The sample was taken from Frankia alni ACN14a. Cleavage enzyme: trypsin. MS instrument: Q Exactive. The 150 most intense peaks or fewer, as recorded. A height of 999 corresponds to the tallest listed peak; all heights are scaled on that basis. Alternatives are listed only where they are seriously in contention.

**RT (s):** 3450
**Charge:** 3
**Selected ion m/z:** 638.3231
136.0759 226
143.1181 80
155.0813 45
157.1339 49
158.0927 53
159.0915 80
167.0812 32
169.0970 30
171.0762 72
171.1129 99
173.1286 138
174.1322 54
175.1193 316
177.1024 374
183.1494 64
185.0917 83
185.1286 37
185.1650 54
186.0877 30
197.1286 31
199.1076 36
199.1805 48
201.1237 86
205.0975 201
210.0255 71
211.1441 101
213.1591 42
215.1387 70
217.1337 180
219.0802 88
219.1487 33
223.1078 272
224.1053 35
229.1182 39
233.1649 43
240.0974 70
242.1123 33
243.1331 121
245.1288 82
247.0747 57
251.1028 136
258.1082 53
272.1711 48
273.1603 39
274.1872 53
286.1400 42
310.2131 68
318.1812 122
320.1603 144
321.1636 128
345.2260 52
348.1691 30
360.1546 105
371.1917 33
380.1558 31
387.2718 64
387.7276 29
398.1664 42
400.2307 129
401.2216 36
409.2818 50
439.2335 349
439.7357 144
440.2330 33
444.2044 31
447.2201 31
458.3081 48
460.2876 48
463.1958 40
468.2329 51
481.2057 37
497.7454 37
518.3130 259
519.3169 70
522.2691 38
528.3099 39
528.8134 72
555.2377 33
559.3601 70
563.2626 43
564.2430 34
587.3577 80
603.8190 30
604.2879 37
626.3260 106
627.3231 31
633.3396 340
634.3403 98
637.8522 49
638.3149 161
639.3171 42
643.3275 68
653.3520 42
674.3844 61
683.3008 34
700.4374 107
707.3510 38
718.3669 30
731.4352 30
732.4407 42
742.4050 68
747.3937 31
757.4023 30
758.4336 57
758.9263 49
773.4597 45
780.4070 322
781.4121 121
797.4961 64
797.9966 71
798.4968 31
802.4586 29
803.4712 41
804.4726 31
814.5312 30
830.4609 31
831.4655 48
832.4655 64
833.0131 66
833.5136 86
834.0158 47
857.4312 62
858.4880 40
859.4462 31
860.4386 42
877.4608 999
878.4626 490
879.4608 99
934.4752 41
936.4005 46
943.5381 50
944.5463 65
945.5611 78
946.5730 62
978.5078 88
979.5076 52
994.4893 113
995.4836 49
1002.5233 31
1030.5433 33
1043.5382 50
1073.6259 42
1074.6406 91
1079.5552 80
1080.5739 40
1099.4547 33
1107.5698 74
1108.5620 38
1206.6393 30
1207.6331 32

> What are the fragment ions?
175.1193 [y_1 +R], 274.1872 [y_2 +V], 387.2718 [y_3 +L], 518.3130 [y_4 +M], 633.3396 [y_5 +D], 780.4070 [y_6 +F], 877.4608 [y_7 +P], 439.2335 [y_7++], 978.5078 [y_8 +T], 1079.5552 [y_9 +T], 205.0975 [b_2 +GF], 318.1812 [b_3 +I], 447.2201 [b_4 +E], 158.0927 [y_1-NH3], 859.4462 [y_7-H2O], 860.4386 [y_7-NH3], 177.1024 [a_2], 360.1546 [int(PFD)], 371.1917 [int(IEQ)], 439.7357 [y_7++ 13C], 440.2330 [y_7++ 13C2], 519.3169 [y_4 13C], 634.3403 [y_5 13C], 781.4121 [y_6 13C], 878.4626 [y_7 13C], 879.4608 [y_7 13C2], 979.5076 [y_8 13C]

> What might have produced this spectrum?
GFIEQGTTTTPFDMLVR
Estimated probability: 99%
Probable second peptide in the scan: SYFPLVVLHDVGWPAGR, 3+, precursor 638.34. Ions: 251.1028 [b_2], 400.2307 [y_4], 643.3275 [y_6], 742.4050 [y_7], 857.4312 [y_8], 994.4893 [y_9], 1107.5698 [y_10], 1206.6393 [y_11]